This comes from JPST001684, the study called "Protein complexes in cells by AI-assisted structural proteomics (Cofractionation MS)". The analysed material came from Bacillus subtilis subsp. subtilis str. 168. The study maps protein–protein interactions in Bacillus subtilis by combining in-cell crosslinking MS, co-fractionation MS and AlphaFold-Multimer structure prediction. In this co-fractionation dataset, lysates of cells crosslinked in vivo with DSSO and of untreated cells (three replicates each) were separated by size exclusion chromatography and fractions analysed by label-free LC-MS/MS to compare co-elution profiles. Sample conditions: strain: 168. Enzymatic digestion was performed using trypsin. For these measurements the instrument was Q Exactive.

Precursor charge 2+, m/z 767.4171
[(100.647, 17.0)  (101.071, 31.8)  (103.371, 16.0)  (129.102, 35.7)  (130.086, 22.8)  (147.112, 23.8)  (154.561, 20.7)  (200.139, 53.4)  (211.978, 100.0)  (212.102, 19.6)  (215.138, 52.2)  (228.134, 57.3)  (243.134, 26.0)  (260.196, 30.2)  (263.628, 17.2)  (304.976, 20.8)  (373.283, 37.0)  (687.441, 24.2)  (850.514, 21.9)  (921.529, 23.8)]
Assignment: LEQNQAYSNLLLK
Match probability: 99%
Could also be: none
Modifications: none | Formula: C68H112N18O22 | Theoretical neutral mass: 1532.8199 Da | Mass error: -0.1 ppm | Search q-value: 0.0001 | Protein's organism: Bacillus subtilis
Peaks accounted for:
101.071 → imm Q
129.102 → y1-18
130.086 → y1-17
147.112 → y1
200.139 → int. NL-28
215.138 → a2
228.134 → int. NL
243.134 → b2
260.196 → y2
373.283 → y3
687.441 → y6
850.514 → y7
921.529 → y8